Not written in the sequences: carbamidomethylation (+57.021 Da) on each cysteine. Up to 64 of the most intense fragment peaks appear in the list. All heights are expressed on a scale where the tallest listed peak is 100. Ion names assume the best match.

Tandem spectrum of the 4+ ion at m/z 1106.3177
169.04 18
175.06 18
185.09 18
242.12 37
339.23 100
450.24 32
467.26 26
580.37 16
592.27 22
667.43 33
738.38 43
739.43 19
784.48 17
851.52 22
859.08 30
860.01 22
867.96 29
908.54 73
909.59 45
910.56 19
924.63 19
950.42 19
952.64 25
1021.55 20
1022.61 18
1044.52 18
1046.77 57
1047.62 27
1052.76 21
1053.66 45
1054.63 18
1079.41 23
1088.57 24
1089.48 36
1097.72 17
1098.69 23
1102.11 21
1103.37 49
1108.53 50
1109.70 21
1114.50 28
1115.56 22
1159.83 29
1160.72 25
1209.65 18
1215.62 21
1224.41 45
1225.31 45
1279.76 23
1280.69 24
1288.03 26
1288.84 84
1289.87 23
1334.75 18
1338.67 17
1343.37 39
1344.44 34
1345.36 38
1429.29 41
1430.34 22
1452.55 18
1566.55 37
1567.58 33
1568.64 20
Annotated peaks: 175.06 [b4^2]; 242.12 [y2]; 339.23 [y3]; 450.24 [y4-NH3]; 467.26 [y4]; 580.37 [y5]; 592.27 [b6]; 667.43 [y6]; 738.38 [y7]; 739.43 [y7 iso1]; 851.52 [y8]; 867.96 [b17^2]; 908.54 [y9]; 909.59 [y9 iso1]; 924.63 [b18^2]; 950.42 [b9]; 952.64 [y19^2]; 1021.55 [y10]; 1046.77 [y21^2]; 1079.41 [b10]; 1102.11 [parent-H2O^4]; 1103.37 [y22^2]; 1159.83 [y23^2]; 1209.65 [y12]; 1215.62 [y24-NH3^2 or y24-H2O^2]; 1224.41 [y24^2]; 1288.03 [y25^2]; 1343.37 [b25^2]; 1429.29 [y28^2]; 1452.55 [b13]; 1566.55 [b15]; 1567.58 [b15 iso1]
Possible sequences:
1. K[+8.0142]GGPPFTQEEEEDGGPALQELLSTR[+10.0083]PTGSVSSTLGLASIQPSK[+8.0142] - 99%
PTMs: a heavy SILAC label on K1, a heavy SILAC label on R25 and a heavy SILAC label on K43 | Stretches of unproven order: K1-P4, P5-F6, T7-E9, E11-D13, P16-A17, S23-T24, P26-S31, S32-T33, S42-K43

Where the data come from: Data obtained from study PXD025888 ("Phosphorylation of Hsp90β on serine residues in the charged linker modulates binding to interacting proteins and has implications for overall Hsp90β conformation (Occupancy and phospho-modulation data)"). The specimen is from Homo sapiens. MS/MS acquired on Orbitrap Fusion. Fragments were measured at unit resolution, so match them within 0.5 m/z.